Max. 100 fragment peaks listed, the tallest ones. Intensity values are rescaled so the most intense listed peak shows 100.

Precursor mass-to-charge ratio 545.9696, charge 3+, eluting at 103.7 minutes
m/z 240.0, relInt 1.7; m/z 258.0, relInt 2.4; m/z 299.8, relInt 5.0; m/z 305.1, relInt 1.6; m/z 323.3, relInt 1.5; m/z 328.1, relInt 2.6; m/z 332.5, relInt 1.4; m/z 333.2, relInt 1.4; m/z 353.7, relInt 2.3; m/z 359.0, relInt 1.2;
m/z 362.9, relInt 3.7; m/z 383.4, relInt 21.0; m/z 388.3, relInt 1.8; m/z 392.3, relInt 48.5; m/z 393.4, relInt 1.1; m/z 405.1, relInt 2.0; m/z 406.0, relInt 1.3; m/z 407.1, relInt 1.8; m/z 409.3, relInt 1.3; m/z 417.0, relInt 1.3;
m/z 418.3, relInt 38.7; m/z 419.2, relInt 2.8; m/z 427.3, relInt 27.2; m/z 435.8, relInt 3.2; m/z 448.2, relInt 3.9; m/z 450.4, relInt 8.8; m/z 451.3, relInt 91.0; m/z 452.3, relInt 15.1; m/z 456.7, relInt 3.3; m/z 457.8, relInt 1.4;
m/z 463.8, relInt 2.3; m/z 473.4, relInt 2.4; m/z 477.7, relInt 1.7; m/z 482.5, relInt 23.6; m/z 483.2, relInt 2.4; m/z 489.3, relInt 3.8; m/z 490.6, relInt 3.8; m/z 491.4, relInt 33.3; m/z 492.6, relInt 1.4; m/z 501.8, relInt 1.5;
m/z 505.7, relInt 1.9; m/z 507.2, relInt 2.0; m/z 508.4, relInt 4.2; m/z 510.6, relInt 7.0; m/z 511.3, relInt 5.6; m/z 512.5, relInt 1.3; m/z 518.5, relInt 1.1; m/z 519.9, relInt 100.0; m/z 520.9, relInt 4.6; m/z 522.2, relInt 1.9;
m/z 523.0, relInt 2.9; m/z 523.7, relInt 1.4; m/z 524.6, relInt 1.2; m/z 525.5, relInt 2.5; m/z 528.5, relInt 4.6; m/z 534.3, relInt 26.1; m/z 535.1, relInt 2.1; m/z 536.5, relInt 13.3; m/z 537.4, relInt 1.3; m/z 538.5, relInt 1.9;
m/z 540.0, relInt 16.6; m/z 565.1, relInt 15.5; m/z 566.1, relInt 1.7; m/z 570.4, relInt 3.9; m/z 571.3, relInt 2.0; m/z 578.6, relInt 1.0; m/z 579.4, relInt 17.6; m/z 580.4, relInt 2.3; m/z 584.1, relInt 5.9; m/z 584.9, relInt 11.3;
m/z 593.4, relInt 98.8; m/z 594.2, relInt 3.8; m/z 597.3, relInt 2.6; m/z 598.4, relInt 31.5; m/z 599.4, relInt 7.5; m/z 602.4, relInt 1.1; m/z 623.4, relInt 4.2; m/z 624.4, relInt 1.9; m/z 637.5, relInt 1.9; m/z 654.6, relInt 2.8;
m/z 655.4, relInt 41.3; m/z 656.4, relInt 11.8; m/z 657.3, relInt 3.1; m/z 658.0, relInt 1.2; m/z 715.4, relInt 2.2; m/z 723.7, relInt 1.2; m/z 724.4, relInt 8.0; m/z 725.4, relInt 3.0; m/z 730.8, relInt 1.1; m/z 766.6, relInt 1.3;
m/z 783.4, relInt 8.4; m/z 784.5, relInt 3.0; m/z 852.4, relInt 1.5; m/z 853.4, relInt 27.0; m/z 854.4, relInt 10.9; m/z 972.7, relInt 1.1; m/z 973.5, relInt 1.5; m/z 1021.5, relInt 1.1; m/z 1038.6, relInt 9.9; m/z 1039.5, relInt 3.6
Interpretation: (tmtpro)-FGNTEQGFK(tmtpro)
Assignment confidence: almost certain
Elemental formula: C62[13C]14H116N14[15N]4O21; Calculated monoisotopic mass: 1634.8914 Da; Intensity explained: 71%; Backbone bonds with an ion: 6 of 8; Protein: E3 SUMO-protein ligase RanBP2 (RANBP2, P49792); Residues: 1852-1860; Protein's organism: Homo sapiens; Measured neutral mass: 1634.887 Da; Stretches of unproven order: F1-N3
Peak identities:
y2^2: 299.8
b4-H2O^2: 353.7
b4^2: 362.9
y4^2: 392.3
b5-H2O^2: 418.3
b5^2: 427.3
y1: 451.3
y5^2: 456.7
b6-H2O^2: 482.5
b6^2: 491.4
b7^2: 519.9
prec-H2O^3: 540.0
b8^2: 593.4
y2: 598.4
y2+i: 599.4
b3: 623.4
b3+i: 624.4
y3: 655.4
y3+i: 656.4
b4: 724.4
b4+i: 725.4
y4: 783.4
y4+i: 784.5
b5: 853.4
b5+i: 854.4
b7: 1038.6
b7+i: 1039.5

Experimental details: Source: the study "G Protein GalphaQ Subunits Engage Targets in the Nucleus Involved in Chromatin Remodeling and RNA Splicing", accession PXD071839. This sample is of Homo sapiens origin. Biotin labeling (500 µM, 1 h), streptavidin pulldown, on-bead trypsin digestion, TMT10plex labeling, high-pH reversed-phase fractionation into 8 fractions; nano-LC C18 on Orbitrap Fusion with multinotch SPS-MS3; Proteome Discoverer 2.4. Sample conditions: strain: HEK293A; material: cells; extract: streptavidin pulldown of biotinylated proteins; multiplexed conditions: Galphaq(Q209L)-TurboID, Galphaq(wild type)-TurboID, TurboID-CaaX control. Enzyme used for proteolysis: trypsin. Setup: Orbitrap Fusion, CID. Fragments were measured at unit resolution, so match them within 0.5 m/z.